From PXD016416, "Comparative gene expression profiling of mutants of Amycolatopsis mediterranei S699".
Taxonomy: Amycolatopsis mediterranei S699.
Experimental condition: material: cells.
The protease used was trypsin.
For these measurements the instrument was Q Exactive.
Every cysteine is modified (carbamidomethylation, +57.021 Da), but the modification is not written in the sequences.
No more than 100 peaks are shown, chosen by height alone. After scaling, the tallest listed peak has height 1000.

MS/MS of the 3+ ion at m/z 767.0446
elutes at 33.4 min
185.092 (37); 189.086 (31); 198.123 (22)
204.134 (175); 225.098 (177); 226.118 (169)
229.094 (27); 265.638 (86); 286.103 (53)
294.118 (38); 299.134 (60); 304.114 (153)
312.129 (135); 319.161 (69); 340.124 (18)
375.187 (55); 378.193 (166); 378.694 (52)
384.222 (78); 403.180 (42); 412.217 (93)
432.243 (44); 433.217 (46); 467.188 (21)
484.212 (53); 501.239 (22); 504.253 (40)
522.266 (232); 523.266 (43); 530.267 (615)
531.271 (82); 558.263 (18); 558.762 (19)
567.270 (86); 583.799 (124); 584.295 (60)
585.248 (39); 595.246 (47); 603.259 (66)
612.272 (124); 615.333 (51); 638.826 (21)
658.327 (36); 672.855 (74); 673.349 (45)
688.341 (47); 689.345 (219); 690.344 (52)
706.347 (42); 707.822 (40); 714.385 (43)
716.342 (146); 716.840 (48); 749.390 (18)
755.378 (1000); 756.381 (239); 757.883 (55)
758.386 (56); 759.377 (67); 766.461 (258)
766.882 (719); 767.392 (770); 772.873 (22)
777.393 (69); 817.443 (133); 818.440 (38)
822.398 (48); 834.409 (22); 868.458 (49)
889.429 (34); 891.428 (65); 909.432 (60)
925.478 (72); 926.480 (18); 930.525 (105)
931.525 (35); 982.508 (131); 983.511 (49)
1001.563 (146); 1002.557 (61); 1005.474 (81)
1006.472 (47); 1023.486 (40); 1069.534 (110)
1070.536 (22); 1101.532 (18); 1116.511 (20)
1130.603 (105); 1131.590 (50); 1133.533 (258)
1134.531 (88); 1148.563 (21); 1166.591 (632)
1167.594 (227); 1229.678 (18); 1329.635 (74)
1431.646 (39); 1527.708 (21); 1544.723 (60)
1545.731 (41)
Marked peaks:
ion	m/z
y5	433.217
y6 +P	530.267
y6++	265.638
y7 +Q	658.327
y8 +P	755.378
y8++	378.193
y9 +L	868.458
y10 +G	925.478
y11 +G	982.508
y12 +S	1069.534
y13 +P	1166.591
y13++	583.799
y20++	889.429
b2 +SH	225.098
b3 +S	312.129
b5 +PL	522.266
b7 +PS	706.347
b8 +A	777.393
b9 +G	834.409
b10 +G	891.428
b11 +N	1005.474
b12 +Q	1133.533
b12++	567.270
b16	1431.646
b16++	716.342
b17 +L	1544.723
b17++	772.873
y13-H2O	1148.563
y14-H2O++	638.826
b3-H2O	294.118
b5-H2O	504.253
b7-H2O	688.341
b8-H2O	759.377
b12-NH3	1116.511
b12-H2O++	558.263
b12-NH3++	558.762
b16-NH3++	707.822
b17-NH3	1527.708
a8	749.390
int. SP	185.092
int. QP-CO	198.123
int. QP	226.118
int. GGN	229.094
int. PSGG	299.134
int. PSGGL	412.217
int. PSAGGN	484.212
y8++ iso1	378.694
b5 iso1	523.266
y6 iso1	531.271
b16++ iso1	716.840
y8 iso1	756.381
y10 iso1	926.480
y11 iso1	983.511
b11 iso1	1006.472
y12 iso1	1070.536
b12 iso1	1134.531
y13 iso1	1167.594
b17 iso1	1545.731
Leading candidate: SHSPLPSAGGNQPSGGLPQPGGGSR (99%)
PTMs: none
Calculated monoisotopic mass: 2298.1101 Da
Share of listed intensity explained: 59%
Backbone bonds with an ion: 17 of 24
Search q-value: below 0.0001
Taxon: Amycolatopsis mediterranei
Precursor neutral mass: 2298.112 Da